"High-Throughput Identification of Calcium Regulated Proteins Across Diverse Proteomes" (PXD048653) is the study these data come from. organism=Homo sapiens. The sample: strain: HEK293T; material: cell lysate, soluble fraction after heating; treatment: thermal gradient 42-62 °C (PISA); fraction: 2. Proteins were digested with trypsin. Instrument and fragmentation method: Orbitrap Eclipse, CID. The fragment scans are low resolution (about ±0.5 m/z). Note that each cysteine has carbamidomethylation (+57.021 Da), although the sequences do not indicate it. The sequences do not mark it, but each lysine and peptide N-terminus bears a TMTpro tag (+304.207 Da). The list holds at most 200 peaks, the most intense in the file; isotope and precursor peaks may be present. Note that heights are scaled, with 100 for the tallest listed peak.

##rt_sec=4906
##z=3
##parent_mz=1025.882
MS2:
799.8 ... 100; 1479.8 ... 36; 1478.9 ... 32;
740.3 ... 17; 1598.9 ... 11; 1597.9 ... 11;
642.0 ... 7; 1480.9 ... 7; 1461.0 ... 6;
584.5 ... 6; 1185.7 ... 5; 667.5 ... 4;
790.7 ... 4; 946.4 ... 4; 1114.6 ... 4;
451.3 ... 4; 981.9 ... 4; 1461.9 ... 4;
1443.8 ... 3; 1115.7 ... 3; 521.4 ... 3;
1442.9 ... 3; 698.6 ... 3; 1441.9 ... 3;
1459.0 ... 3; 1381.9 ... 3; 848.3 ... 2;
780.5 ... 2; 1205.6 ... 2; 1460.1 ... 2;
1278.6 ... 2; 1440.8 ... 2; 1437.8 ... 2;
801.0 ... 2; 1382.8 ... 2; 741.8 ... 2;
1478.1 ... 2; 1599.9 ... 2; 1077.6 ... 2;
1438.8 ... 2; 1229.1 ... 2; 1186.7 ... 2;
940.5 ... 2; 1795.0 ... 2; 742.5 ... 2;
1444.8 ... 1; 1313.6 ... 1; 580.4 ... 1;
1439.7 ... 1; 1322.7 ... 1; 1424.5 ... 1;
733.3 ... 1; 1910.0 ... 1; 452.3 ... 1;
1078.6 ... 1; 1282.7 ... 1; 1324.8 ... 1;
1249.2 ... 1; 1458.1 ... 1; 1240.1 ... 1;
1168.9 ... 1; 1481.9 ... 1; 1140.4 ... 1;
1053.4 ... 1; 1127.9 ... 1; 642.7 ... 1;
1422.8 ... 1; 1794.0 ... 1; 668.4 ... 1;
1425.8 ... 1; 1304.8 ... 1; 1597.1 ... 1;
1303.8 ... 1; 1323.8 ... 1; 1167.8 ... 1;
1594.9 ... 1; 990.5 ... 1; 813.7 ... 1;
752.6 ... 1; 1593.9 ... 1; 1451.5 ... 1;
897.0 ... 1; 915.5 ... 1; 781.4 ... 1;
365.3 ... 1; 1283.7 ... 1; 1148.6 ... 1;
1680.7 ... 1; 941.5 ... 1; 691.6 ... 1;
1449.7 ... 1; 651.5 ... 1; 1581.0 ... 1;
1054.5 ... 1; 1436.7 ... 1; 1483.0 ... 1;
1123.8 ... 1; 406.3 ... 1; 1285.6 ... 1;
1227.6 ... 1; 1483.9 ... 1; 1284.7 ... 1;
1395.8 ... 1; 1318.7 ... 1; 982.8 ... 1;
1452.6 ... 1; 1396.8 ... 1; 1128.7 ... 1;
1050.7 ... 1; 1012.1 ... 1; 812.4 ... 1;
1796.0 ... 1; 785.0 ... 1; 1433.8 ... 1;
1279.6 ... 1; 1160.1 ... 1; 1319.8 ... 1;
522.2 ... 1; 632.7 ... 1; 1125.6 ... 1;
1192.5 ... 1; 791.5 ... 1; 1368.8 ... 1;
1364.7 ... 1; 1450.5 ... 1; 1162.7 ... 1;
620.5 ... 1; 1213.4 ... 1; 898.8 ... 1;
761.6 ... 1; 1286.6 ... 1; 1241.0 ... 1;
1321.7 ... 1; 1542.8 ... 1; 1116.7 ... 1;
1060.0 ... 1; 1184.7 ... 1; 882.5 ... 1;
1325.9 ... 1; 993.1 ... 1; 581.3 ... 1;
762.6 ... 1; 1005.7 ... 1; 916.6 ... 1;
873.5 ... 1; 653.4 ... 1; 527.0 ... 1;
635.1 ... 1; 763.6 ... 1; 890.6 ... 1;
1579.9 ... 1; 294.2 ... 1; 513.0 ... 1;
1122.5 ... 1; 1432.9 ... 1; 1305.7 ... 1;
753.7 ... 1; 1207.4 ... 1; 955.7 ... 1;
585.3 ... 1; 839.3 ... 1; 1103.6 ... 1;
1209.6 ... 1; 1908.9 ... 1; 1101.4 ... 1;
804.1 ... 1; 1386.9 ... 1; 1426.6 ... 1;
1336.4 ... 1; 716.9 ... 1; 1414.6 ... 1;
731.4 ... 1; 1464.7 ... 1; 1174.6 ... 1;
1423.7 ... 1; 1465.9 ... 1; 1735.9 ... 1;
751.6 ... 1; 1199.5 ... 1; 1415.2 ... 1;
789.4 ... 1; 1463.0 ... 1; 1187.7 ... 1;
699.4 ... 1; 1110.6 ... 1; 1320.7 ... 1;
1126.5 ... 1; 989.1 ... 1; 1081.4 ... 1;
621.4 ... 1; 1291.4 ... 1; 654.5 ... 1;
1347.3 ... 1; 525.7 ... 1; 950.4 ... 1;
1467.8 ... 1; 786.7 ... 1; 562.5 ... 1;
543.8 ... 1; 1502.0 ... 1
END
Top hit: TDVKDDLSDPPVASSCISEK (99%)
Modifications: only the fixed ones
Calculated mass: 3074.6263 Da
Share of listed intensity explained: 63%
Bonds covered: 11 of 19
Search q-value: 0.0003
Protein match: Spindle and kinetochore-associated protein 3 (SKA3, Q8IX90)
Organism: Homo sapiens
Order not fixed by the main ion series: T1-D2, V3-D5, S8-D9, P11-V12, S14-C16, S18-E19
Peak labels:
451.3  y1
452.3  y1 isotope
521.4  b2
584.5  b5++
642.0  b6++
667.5  y3
668.4  y3 isotope
698.6  b7++
740.3  y11++
780.5  y4
781.4  y4 isotope
799.8  b9++
848.3  b10++
981.9  b13++
1114.6  y7
1115.7  y7 isotope
1185.7  y8
1186.7  y8 isotope
1381.9  y10
1382.8  y10 isotope
1478.9  y11
1479.8  y11 isotope
1597.9  b9
1598.9  b9 isotope